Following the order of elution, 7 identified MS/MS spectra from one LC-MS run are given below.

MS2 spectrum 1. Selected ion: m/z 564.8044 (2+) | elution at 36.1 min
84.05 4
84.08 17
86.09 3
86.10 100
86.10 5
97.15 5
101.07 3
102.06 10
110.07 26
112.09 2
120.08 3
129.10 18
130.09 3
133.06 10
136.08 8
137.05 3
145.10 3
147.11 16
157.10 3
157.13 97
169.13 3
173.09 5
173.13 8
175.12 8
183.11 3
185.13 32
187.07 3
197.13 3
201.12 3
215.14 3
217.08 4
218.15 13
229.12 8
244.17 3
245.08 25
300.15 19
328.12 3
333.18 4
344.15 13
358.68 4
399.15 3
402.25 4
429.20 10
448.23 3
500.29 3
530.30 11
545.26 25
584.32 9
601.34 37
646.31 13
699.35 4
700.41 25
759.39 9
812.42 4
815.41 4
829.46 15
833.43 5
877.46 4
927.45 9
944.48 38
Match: AIDEVAQRLN
Assignment confidence: confident, 99%
Molecular formula: C47H81N15O17
Matched intensity: 66%
Measured neutral mass: 1127.594 Da
Stretches of unproven order: A1-I2, R8-L9
Assignments:
84.05: E-H2O immonium
86.10: L/I immonium
101.07: Q immonium
102.06: E immonium
112.09: R-NH3 immonium
133.06: y_1
157.13: a_2
185.13: b_2
217.08: internal-DE-CO
229.12: y_2-NH3
245.08: internal-DE
300.15: b_3
344.15: internal-DEV
402.25: y_3
429.20: b_4
530.30: y_4
584.32: y_5-NH3
601.34: y_5
700.41: y_6
812.42: y_7-NH3
829.46: y_7
927.45: y_8-NH3
944.48: y_8
Probable second peptide in the scan: VPGGHVGAGTVLTPDDAK [z=3] - y_1 147.11, b_2 197.13, y_2 218.15, y_3 333.18, b_5 448.23, y_5 545.26, y_6 646.31, y_7 759.39, b_10 833.43

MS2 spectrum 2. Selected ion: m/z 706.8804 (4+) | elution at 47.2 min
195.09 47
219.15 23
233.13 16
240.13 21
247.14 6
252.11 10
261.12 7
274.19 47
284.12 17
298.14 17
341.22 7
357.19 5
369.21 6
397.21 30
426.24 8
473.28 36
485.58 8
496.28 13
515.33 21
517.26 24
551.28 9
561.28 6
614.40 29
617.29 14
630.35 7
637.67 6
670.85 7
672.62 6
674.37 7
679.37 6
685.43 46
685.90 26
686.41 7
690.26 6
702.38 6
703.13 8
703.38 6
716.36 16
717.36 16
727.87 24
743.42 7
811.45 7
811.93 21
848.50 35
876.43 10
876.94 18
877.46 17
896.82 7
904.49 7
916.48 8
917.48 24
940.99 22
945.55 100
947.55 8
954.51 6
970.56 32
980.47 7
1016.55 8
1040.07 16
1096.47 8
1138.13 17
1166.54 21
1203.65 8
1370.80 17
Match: HGPMKPVGLTNAHNPAEKPYAVVQLR
Assignment confidence: confident, 99%
Molecular formula: C126H202N38O34S
Matched intensity: 54%
Measured neutral mass: 2823.492 Da
Stretches of unproven order: P3-K5, P6-G8, T10-A12, P15-A16, V23-R26
Assignments:
195.09: b_2
233.13: internal-PY-CO
252.11: internal-HN
261.12: internal-PY
298.14: internal-PAE
341.22: internal-VQL
357.19: internal-PMK
426.24: internal-PAEK
473.28: y_8^2
485.58: b_14^3
515.33: y_4
551.28: b_5
614.40: y_5
670.85: b_13^2
672.62: y_25^4
674.37: y_18^3
685.43: y_6
685.90: y_12^2
702.38: precursor-H2O^4
727.87: b_14^2
811.45: y_14^2
811.93: b_16^2
848.50: y_7
876.43: b_17^2
876.94: b_17^2+i
877.46: y_24^3
945.55: y_8
954.51: y_17^2
1370.80: y_12

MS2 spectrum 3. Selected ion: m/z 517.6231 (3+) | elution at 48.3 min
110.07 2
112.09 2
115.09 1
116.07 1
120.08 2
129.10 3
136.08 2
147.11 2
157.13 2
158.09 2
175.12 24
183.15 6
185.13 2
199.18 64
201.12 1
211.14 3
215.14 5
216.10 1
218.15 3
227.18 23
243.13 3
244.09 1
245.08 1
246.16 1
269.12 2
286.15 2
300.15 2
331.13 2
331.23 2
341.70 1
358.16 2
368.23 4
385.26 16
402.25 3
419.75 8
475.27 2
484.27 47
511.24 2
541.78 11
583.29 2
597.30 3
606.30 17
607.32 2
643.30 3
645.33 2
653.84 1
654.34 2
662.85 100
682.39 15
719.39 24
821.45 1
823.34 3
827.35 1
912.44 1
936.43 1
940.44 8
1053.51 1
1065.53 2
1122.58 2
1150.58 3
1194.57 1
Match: IILEDERPAEPLR
Assignment confidence: confident, 99%
Molecular formula: C68H115N19O22
Matched intensity: 85%
Measured neutral mass: 1549.847 Da
Stretches of unproven order: P8-E10, P11-L12
Assignments:
112.09: R-NH3 immonium
158.09: y_1-NH3
175.12: y_1
183.15: internal-PL-CO
199.18: a_2
211.14: internal-PL
215.14: internal-LE-CO
227.18: b_2
243.13: internal-LE
245.08: internal-ED
286.15: internal-ER
341.70: y_6^2
358.16: internal-LED
368.23: y_3-NH3
385.26: y_3
419.75: y_7^2
475.27: y_8-H2O^2
484.27: y_8^2
541.78: y_9^2
597.30: y_10-H2O^2
606.30: y_10^2
653.84: y_11-H2O^2
654.34: y_11-NH3^2
662.85: y_11^2
682.39: y_6
719.39: y_12^2
1065.53: y_9-NH3
1194.57: y_10-NH3

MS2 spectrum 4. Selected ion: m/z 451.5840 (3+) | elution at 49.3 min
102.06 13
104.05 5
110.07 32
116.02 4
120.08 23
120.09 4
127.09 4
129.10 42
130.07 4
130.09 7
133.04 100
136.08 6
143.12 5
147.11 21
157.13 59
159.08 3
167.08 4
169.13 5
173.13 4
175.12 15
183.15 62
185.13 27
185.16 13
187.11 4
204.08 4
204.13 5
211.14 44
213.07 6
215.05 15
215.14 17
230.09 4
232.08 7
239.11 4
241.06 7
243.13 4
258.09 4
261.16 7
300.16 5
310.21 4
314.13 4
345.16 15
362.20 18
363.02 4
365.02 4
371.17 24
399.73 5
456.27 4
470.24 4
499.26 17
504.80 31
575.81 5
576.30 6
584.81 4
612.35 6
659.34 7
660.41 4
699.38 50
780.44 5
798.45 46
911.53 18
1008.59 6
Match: LAC[Carbamidomethyl]PLVSLHTGGK
Assignment confidence: confident, 99%
Molecular formula: C59H101N17O17S
Matched intensity: 76%
Measured neutral mass: 1351.730 Da
Stretches of unproven order: L1-A2
Assignments:
110.07: H immonium
129.10: y_1-H2O
130.09: y_1-NH3
133.04: C(cam) immonium
147.11: y_1
157.13: a_2
159.08: internal-TG
183.15: internal-PL-CO
185.13: b_2
187.11: y_2-NH3
204.08: internal-AC[Carbamidomethyl]-CO
204.13: y_2
211.14: internal-PL
230.09: internal-C[Carbamidomethyl]P-CO
232.08: internal-AC[Carbamidomethyl]
239.11: internal-HT
258.09: internal-C[Carbamidomethyl]P
261.16: y_3
310.21: internal-PLV
345.16: b_3
362.20: y_4
399.73: y_8^2
456.27: y_9^2
470.24: internal-C[Carbamidomethyl]PLV
499.26: y_5
504.80: y_10^2
575.81: y_11-H2O^2
576.30: y_11-NH3^2
584.81: y_11^2
612.35: y_6
699.38: y_7
780.44: y_8-H2O
798.45: y_8
911.53: y_9
1008.59: y_10

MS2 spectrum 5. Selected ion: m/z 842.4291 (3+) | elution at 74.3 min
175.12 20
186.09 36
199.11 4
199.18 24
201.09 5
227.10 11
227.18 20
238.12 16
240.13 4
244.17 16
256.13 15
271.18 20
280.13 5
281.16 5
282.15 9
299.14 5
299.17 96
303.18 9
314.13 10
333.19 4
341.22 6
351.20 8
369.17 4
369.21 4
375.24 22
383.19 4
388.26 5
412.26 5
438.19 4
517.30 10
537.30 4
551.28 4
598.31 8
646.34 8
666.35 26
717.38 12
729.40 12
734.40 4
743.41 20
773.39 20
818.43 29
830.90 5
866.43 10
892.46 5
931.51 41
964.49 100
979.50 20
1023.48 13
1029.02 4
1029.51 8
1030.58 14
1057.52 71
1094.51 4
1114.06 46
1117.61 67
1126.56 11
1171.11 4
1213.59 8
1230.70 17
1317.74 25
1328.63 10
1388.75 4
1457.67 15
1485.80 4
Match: NALLGEPVADVDISTSARPEDTVR
Assignment confidence: confident, 99%
Molecular formula: C106H177N31O40
Matched intensity: 55%
Measured neutral mass: 2524.265 Da
Stretches of unproven order: N1-A2, P7-V8, V11-D12, I13-D21
Assignments:
175.12: y_1
186.09: b_2
199.11: internal-EP-CO
199.18: internal-LL-CO
227.10: internal-EP
227.18: internal-LL
271.18: a_3
281.16: b_3-H2O
282.15: b_3-NH3
299.17: b_3
375.24: y_3
383.19: internal-GEPV
412.26: b_4
598.31: b_6
666.35: y_12^2
773.39: y_14^2
830.90: y_15^2
866.43: y_16^2
964.49: y_18^2
1029.02: y_19^2
1029.51: y_19^2+i
1057.52: y_20^2
1114.06: y_21^2
1126.56: b_22^2

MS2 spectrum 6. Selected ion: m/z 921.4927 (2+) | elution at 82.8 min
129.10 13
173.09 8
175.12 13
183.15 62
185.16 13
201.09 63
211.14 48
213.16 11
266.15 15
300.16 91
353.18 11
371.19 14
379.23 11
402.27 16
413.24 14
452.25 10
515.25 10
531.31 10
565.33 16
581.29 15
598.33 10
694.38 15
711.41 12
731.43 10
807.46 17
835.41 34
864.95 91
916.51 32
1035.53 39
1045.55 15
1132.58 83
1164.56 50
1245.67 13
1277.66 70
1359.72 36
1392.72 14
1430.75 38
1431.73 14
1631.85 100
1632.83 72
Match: LPPASVLEISGGSVTVC[Carbamidomethyl]R
Assignment confidence: fairly confident, 90%
Molecular formula: C79H136N22O26S
Matched intensity: 50%
Measured neutral mass: 1840.971 Da
Stretches of unproven order: P3-A4, S5-V6, I9-S10, G11-C17
Assignments:
175.12: y_1
183.15: a_2
185.16: internal-VL-CO
211.14: b_2
213.16: internal-VL
266.15: internal-PPA
353.18: internal-PPAS
379.23: b_4
452.25: internal-PPASV
565.33: b_6
807.46: b_8
835.41: y_8
864.95: y_17^2
1035.53: y_10
1164.56: y_11
1277.66: y_12
1631.85: y_16
Probable second peptide in the scan: AEVIANLSEGQTVEGVVK [z=2] - b_2 201.09, b_3 300.16, y_4 402.27, b_4 413.24, y_5 531.31, y_7 731.43, y_9 916.51, y_10 1045.55, y_11 1132.58, y_12 1245.67, y_13 1359.72, y_14 1430.75

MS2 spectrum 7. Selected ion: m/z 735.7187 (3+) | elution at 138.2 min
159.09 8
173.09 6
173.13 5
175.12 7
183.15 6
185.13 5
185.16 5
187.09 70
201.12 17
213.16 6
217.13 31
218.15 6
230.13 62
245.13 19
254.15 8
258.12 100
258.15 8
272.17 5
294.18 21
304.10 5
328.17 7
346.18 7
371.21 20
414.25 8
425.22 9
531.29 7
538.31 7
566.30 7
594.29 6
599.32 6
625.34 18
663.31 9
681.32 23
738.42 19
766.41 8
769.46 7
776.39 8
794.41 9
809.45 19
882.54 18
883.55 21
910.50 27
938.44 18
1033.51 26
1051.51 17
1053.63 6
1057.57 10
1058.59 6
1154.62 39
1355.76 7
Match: AWLVEDHSIPFTALSLMFK
Assignment confidence: confident, 99%
Molecular formula: C105H157N23O27S
Matched intensity: 66%
Measured neutral mass: 2204.134 Da
Stretches of unproven order: A1-W2, V4-E5, D6-S8, F18-K19
Assignments:
159.09: W immonium
173.09: internal-TA
173.13: internal-SI-CO
185.13: internal-AL
185.16: internal-LV-CO
201.12: internal-SI
213.16: internal-LV
217.13: internal-PF-CO
230.13: a_2
245.13: internal-PF
258.12: b_2
294.18: y_2
346.18: internal-PFT
371.21: b_3
425.22: y_3
538.31: y_4
599.32: b_5
625.34: y_5
738.42: y_6
809.45: y_7
910.50: y_8
938.44: b_8
1033.51: b_9-H2O
1051.51: b_9
1057.57: y_9
1154.62: y_10

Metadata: This one is from Paracoccus denitrificans PD1222. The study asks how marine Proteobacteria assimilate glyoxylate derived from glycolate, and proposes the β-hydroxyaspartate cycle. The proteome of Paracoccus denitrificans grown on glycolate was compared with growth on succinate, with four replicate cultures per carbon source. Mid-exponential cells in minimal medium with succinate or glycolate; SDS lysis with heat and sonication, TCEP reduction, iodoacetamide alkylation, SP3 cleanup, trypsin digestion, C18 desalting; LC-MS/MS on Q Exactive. Peptides were generated by digestion with trypsin. MS instrument: Q Exactive.